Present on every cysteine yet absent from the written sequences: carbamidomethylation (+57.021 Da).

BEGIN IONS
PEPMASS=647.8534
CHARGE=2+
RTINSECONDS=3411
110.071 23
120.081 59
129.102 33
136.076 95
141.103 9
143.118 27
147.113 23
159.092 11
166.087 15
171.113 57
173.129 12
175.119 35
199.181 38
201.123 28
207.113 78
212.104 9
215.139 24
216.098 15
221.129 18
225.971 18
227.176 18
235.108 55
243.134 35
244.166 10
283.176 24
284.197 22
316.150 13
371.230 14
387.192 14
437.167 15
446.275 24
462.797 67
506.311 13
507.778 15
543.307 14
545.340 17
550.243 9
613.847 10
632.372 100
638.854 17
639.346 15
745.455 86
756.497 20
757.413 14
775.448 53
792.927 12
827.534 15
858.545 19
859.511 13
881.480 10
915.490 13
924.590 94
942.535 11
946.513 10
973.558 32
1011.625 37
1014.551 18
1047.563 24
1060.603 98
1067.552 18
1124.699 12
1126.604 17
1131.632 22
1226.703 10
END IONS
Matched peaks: 175.12 (y1 +R), 446.28 (y4 +ALS), 545.34 (y5 +V), 632.37 (y6 +S), 745.46 (y7 +L), 858.55 (y8 +L), 973.56 (y9 +D), 1060.60 (y10 +S), 1131.63 (y11 +A), 235.11 (b2 +YA), 437.17 (b4 +SD), 550.24 (b5 +L), 207.11 (a2), 638.85 (precursor-18^2), 639.35 (precursor-17^2), 284.20 (int(VAL)), 316.15 (int(SDL)), 371.23 (int(LSVA)), 136.08 (imm(Y))
Peptide call: YASDLLSVALSR [firm]
Elemental formula: C57H95N15O19
Share of listed intensity explained: 42%
Bond coverage: 9 of 11
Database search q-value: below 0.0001
Organism: Scophthalmus maximus
Order not shown by the fragments: A9-S11

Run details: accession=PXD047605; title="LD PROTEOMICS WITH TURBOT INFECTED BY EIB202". Origin (species): Scophthalmus maximus. Recorded for this sample: material: liver lipid droplets; time: 48 hours post-injection; treatment: PBS injection (control). The digesting enzyme was trypsin. MS2 spectra: HCD, acquired on Q Exactive HF.